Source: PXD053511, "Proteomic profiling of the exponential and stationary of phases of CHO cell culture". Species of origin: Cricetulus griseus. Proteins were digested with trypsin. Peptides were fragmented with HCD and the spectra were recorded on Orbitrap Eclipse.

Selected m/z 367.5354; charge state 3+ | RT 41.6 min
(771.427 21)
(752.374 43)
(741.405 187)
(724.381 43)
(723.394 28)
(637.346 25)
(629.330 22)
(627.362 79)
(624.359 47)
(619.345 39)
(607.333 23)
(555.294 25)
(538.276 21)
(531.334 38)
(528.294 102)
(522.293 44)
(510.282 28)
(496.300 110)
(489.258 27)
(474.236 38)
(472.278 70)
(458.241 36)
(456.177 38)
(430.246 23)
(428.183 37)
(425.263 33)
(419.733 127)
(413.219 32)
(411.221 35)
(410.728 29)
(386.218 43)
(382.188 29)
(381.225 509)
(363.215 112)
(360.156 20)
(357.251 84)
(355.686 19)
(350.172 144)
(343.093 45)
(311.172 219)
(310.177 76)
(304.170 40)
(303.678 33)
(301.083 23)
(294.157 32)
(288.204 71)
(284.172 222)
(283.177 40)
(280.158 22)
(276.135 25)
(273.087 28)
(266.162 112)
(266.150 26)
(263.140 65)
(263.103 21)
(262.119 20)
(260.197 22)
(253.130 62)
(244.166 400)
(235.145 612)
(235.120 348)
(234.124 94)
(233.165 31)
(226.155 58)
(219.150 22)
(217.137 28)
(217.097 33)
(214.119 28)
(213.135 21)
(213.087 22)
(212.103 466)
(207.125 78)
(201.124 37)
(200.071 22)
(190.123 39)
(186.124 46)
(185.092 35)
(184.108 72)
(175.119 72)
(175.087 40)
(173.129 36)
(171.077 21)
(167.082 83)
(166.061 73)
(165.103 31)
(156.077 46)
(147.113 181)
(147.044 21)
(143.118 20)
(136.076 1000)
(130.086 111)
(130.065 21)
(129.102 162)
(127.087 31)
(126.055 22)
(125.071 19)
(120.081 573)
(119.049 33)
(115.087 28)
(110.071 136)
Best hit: YVPNVFPHK
Confidence: near certain, 99%
Error: +2.6 ppm; Explained intensity: 65%; Cleavages seen: 7 of 8
Explained peaks: y(1) at 147.113 | y(2) at 284.172 | y(3) at 381.225 | y(4) at 528.294 | y(5) at 627.362 | y(6) at 741.405 | y(7)^2+ at 419.733 | y(7)^3+ at 280.158 | b(2) at 263.140 | b(4) at 474.236 | y(1)-H2O at 129.102 | y(1)-NH3 at 130.086 | y(2)-H2O at 266.162 | y(3)-H2O at 363.215 | y(4)-H2O at 510.282 | y(6)-NH3 at 724.381 | y(7)-NH3^2+ at 411.221 | b(5)-H2O at 555.294 | a(2) at 235.145 | PN-CO internal at 184.108 | NV-CO internal at 186.124 | PH-CO internal at 207.125 | PN internal at 212.103 | NV internal at 214.119 | PH internal at 235.120 | VPN internal at 311.172 | FPH internal at 382.188 | PNVF internal at 458.241 | imm H at 110.071 | imm F at 120.081 | imm Y at 136.076